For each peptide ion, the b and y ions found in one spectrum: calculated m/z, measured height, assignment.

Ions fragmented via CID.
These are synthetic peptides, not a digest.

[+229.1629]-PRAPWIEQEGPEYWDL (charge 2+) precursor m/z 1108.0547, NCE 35
1. 483.324 (int. 20) [b(2)]
2. 554.361 (int. 30) [b(3)]
3. 604.343 (int. 20) [b(8)++]
4. 668.864 (int. 70) [b(9)++]
5. 697.375 (int. 40) [b(10)++]
6. 745.901 (int. 20) [b(11)++]
7. 810.423 (int. 350) [b(12)++]
8. 822.367 (int. 30) [y(6)]
9. 837.493 (int. 50) [b(5)]
10. 879.388 (int. 50) [y(7)]
11. 891.954 (int. 300) [b(13)++]
12. 950.577 (int. 110) [b(6)]
13. 984.994 (int. 110) [b(14)++]
14. 1008.431 (int. 10) [y(8)]
15. 1042.507 (int. 1000) [b(15)++]
16. 1079.620 (int. 180) [b(7)]
17. 1136.490 (int. 10) [y(9)]
18. 1207.678 (int. 80) [b(8)]
19. 1336.721 (int. 220) [b(9)]
20. 1393.743 (int. 90) [b(10)]
21. 1619.838 (int. 40) [b(12)]
22. 1661.748 (int. 10) [y(13)]
23. 1782.901 (int. 30) [b(13)]

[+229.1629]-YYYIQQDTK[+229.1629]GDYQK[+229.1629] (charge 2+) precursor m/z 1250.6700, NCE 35
1. 376.276 (int. 91) [y(1)]
2. 393.234 (int. 91) [b(1)]
3. 504.334 (int. 68) [y(2)]
4. 556.297 (int. 273) [b(2)]
5. 649.379 (int. 136) [y(7)++]
6. 667.398 (int. 795) [y(3)]
7. 706.893 (int. 23) [y(8)++]
8. 719.360 (int. 455) [b(3)]
9. 770.922 (int. 23) [y(9)++]
10. 782.425 (int. 57) [y(4)]
11. 831.451 (int. 34) [b(9)++]
12. 832.444 (int. 443) [b(4)]
13. 834.951 (int. 45) [y(10)++]
14. 839.446 (int. 239) [y(5)]
15. 859.961 (int. 34) [b(10)++]
16. 891.494 (int. 102) [y(11)++]
17. 917.475 (int. 318) [b(11)++]
18. 960.503 (int. 284) [b(5)]
19. 973.025 (int. 159) [y(12)++]
20. 999.006 (int. 11) [b(12)++]
21. 1054.557 (int. 284) [y(13)++]
22. 1063.036 (int. 193) [b(13)++]
23. 1088.561 (int. 216) [b(6)]
24. 1196.704 (int. 136) [y(6)]
25. 1203.588 (int. 977) [b(7)]
26. 1297.752 (int. 1000) [y(7)]
27. 1304.636 (int. 57) [b(8)]
28. 1412.779 (int. 216) [y(8)]
29. 1540.837 (int. 136) [y(9)]
30. 1661.894 (int. 170) [b(9)]
31. 1668.896 (int. 148) [y(10)]
32. 1718.915 (int. 57) [b(10)]
33. 1781.980 (int. 91) [y(11)]
34. 1833.942 (int. 648) [b(11)]
35. 1945.043 (int. 102) [y(12)]
36. 1997.006 (int. 45) [b(12)]

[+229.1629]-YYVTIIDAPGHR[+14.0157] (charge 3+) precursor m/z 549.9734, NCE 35
1. 189.135 (int. 70) [y(1)]
2. 240.638 (int. 140) [y(4)++]
3. 276.156 (int. 170) [y(5)++]
4. 326.194 (int. 30) [y(2)]
5. 333.670 (int. 70) [y(6)++]
6. 383.215 (int. 120) [y(3)]
7. 390.212 (int. 230) [y(7)++]
8. 393.234 (int. 20) [b(1)]
9. 446.754 (int. 120) [y(8)++]
10. 480.268 (int. 1000) [y(4)]
11. 497.277 (int. 60) [y(9)++]
12. 556.297 (int. 30) [b(2)]
13. 655.365 (int. 190) [b(3)]
14. 666.332 (int. 790) [y(6)]
15. 730.393 (int. 110) [b(11)++]
16. 756.413 (int. 370) [b(4)]
17. 779.416 (int. 290) [y(7)]
18. 869.497 (int. 620) [b(5)]
19. 892.500 (int. 30) [y(8)]
20. 982.581 (int. 40) [b(6)]
21. 1097.608 (int. 110) [b(7)]
22. 1168.645 (int. 40) [b(8)]

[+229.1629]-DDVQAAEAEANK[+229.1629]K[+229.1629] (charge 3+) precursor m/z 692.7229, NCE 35
1. 345.197 (int. 340) [b(1)]
2. 376.276 (int. 383) [y(1)]
3. 424.292 (int. 96) [y(3)++]
4. 459.810 (int. 340) [y(4)++]
5. 460.224 (int. 883) [b(2)]
6. 524.332 (int. 85) [y(5)++]
7. 559.292 (int. 287) [b(3)]
8. 559.850 (int. 809) [y(6)++]
9. 624.372 (int. 149) [y(7)++]
10. 659.890 (int. 202) [y(8)++]
11. 687.351 (int. 43) [b(4)]
12. 733.534 (int. 149) [y(2)]
13. 758.388 (int. 213) [b(5)]
14. 759.438 (int. 319) [y(10)++]
15. 808.972 (int. 1000) [y(11)++]
16. 829.425 (int. 223) [b(6)]
17. 847.577 (int. 223) [y(3)]
18. 850.946 (int. 266) [b(12)++]
19. 866.486 (int. 404) [y(12)++]
20. 918.614 (int. 192) [y(4)]
21. 958.468 (int. 383) [b(7)]
22. 1029.505 (int. 64) [b(8)]
23. 1047.656 (int. 85) [y(5)]
24. 1118.693 (int. 117) [y(6)]
25. 1158.548 (int. 170) [b(9)]
26. 1229.585 (int. 74) [b(10)]
27. 1247.736 (int. 32) [y(7)]
28. 1318.773 (int. 32) [y(8)]
29. 1343.628 (int. 21) [b(11)]
30. 1389.810 (int. 21) [y(9)]
31. 1700.885 (int. 11) [b(12)]

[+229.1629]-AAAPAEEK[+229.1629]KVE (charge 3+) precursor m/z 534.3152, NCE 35
1. 247.129 (int. 106) [y(2)]
2. 301.207 (int. 43) [b(1)]
3. 366.744 (int. 128) [y(4)++]
4. 372.244 (int. 64) [b(2)]
5. 375.224 (int. 170) [y(3)]
6. 431.266 (int. 234) [y(5)++]
7. 443.282 (int. 489) [b(3)]
8. 495.787 (int. 192) [y(6)++]
9. 579.832 (int. 43) [y(8)++]
10. 611.371 (int. 255) [b(5)]
11. 613.861 (int. 1000) [b(8)++]
12. 615.351 (int. 128) [y(9)++]
13. 650.869 (int. 85) [y(10)++]
14. 677.908 (int. 788) [b(9)++]
15. 727.443 (int. 192) [b(10)++]
16. 732.482 (int. 43) [y(4)]
17. 740.414 (int. 255) [b(6)]
18. 861.524 (int. 43) [y(5)]
19. 869.457 (int. 106) [b(7)]
20. 990.567 (int. 21) [y(6)]

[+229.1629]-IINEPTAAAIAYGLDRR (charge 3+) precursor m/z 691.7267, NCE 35
1. 280.169 (int. 10) [y(4)++]
2. 308.680 (int. 30) [y(5)++]
3. 331.220 (int. 760) [y(2)]
4. 343.254 (int. 250) [b(1)]
5. 390.212 (int. 60) [y(6)++]
6. 425.730 (int. 80) [y(7)++]
7. 446.247 (int. 30) [y(3)]
8. 456.338 (int. 190) [b(2)]
9. 482.272 (int. 80) [y(8)++]
10. 517.791 (int. 30) [y(9)++]
11. 553.309 (int. 50) [y(10)++]
12. 559.331 (int. 30) [y(4)]
13. 570.381 (int. 210) [b(3)]
14. 588.828 (int. 70) [y(11)++]
15. 616.353 (int. 110) [y(5)]
16. 639.352 (int. 40) [y(12)++]
17. 699.424 (int. 680) [b(4)]
18. 752.399 (int. 80) [y(14)++]
19. 779.416 (int. 100) [y(6)]
20. 796.477 (int. 30) [b(5)]
21. 809.421 (int. 210) [y(15)++]
22. 850.453 (int. 120) [y(7)]
23. 865.963 (int. 1000) [y(16)++]
24. 897.524 (int. 90) [b(6)]
25. 950.031 (int. 670) [b(16)++]
26. 963.537 (int. 40) [y(8)]
27. 968.561 (int. 100) [b(7)]
28. 1034.574 (int. 20) [y(9)]
29. 1039.599 (int. 130) [b(8)]
30. 1105.611 (int. 10) [y(10)]
31. 1110.636 (int. 310) [b(9)]
32. 1223.720 (int. 180) [b(10)]
33. 1294.757 (int. 120) [b(11)]
34. 1457.820 (int. 20) [b(12)]
35. 1742.953 (int. 300) [b(15)]

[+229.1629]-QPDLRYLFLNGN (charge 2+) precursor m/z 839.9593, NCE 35
1. 358.229 (int. 296) [b(1)]
2. 498.767 (int. 31) [y(8)++]
3. 555.309 (int. 20) [y(9)++]
4. 558.324 (int. 51) [b(7)++]
5. 564.278 (int. 20) [y(5)]
6. 570.308 (int. 1000) [b(3)]
7. 612.822 (int. 10) [y(10)++]
8. 631.858 (int. 82) [b(8)++]
9. 661.349 (int. 398) [y(11)++]
10. 683.393 (int. 31) [b(4)]
11. 688.400 (int. 92) [b(9)++]
12. 745.422 (int. 163) [b(10)++]
13. 773.933 (int. 357) [b(11)++]
14. 996.526 (int. 20) [y(8)]
15. 1002.557 (int. 20) [b(6)]
16. 1109.610 (int. 847) [y(9)]
17. 1115.641 (int. 61) [b(7)]
18. 1262.709 (int. 41) [b(8)]
19. 1321.690 (int. 296) [y(11)]
20. 1375.794 (int. 20) [b(9)]

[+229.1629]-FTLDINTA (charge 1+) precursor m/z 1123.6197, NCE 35
1. 377.239 (int. 40) [b(1)]
2. 478.286 (int. 70) [b(2)]
3. 591.370 (int. 80) [b(3)]
4. 706.397 (int. 1000) [b(4)]
5. 819.481 (int. 380) [b(5)]
6. 933.524 (int. 360) [b(6)]
7. 1034.572 (int. 230) [b(7)]

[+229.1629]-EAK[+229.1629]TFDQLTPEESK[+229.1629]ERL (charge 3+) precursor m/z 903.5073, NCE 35
1. 288.203 (int. 40) [y(2)]
2. 359.213 (int. 40) [b(1)]
3. 394.258 (int. 10) [b(3)++]
4. 417.246 (int. 10) [y(3)]
5. 430.250 (int. 40) [b(2)]
6. 431.271 (int. 90) [y(5)++]
7. 444.781 (int. 20) [b(4)++]
8. 495.793 (int. 70) [y(6)++]
9. 518.316 (int. 50) [b(5)++]
10. 560.314 (int. 10) [y(7)++]
11. 575.829 (int. 1000) [b(6)++]
12. 608.840 (int. 200) [y(8)++]
13. 639.858 (int. 410) [b(7)++]
14. 659.364 (int. 100) [y(9)++]
15. 696.400 (int. 320) [b(8)++]
16. 715.906 (int. 80) [y(10)++]
17. 746.924 (int. 230) [b(9)++]
18. 774.503 (int. 60) [y(4)]
19. 779.936 (int. 720) [y(11)++]
20. 787.508 (int. 60) [b(3)]
21. 795.451 (int. 40) [b(10)++]
22. 837.449 (int. 260) [y(12)++]
23. 859.972 (int. 390) [b(11)++]
24. 861.536 (int. 130) [y(5)]
25. 888.555 (int. 190) [b(4)]
26. 910.983 (int. 10) [y(13)++]
27. 924.493 (int. 40) [b(12)++]
28. 961.507 (int. 30) [y(14)++]
29. 990.578 (int. 70) [y(6)]
30. 1035.624 (int. 20) [b(5)]
31. 1119.621 (int. 40) [y(7)]
32. 1140.136 (int. 40) [y(15)++]
33. 1146.638 (int. 20) [b(14)++]
34. 1150.651 (int. 640) [b(6)]
35. 1175.655 (int. 100) [y(16)++]
36. 1211.159 (int. 190) [b(15)++]
37. 1216.673 (int. 530) [y(8)]
38. 1278.709 (int. 110) [b(7)]
39. 1317.721 (int. 140) [y(9)]
40. 1391.793 (int. 40) [b(8)]
41. 1430.805 (int. 50) [y(10)]
42. 1492.841 (int. 50) [b(9)]
43. 1558.864 (int. 90) [y(11)]
44. 1673.891 (int. 20) [y(12)]
45. 1718.937 (int. 10) [b(11)]
46. 1847.979 (int. 20) [b(12)]